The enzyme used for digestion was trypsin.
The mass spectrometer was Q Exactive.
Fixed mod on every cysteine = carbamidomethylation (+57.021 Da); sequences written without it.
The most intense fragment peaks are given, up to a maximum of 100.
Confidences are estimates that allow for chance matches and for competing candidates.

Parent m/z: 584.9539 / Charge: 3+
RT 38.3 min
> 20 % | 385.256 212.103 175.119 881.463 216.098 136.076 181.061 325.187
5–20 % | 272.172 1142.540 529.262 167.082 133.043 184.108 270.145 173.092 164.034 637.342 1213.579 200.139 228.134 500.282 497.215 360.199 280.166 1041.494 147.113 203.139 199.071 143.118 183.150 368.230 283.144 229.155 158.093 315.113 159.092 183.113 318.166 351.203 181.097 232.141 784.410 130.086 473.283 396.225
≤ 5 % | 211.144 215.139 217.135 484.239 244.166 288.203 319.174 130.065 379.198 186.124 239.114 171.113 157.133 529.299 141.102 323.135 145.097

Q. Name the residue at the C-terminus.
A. Arginine, i.e. R.

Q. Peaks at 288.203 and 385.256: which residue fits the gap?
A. Peak-to-peak difference 97.053; matches proline (P), residue mass 97.053.

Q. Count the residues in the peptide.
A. Length: 15 residues.

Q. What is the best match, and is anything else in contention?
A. SQPNLATCPFHDPLR, probability 99%

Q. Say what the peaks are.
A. 385.256 (y3), 175.119 (y1), 881.463 (y7), 216.098 (b2), 325.187 (int PNL), 1142.540 (y9), 133.043 (C(cam) immonium), 637.342 (y5), 1213.579 (y10), 500.282 (y4), 497.215 (int PFHD), 1041.494 (y8), 199.071 (b2-NH3), 368.230 (y3-NH3), 158.093 (y1-NH3), 784.410 (y6), 396.225 (int PNLA), 288.203 (y2), 319.174 (y5++)

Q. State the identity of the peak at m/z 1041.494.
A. The peak at m/z 1041.494 is y8: the last 8 residues (CPFHDPLR), charge 1+.

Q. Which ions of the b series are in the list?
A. b2.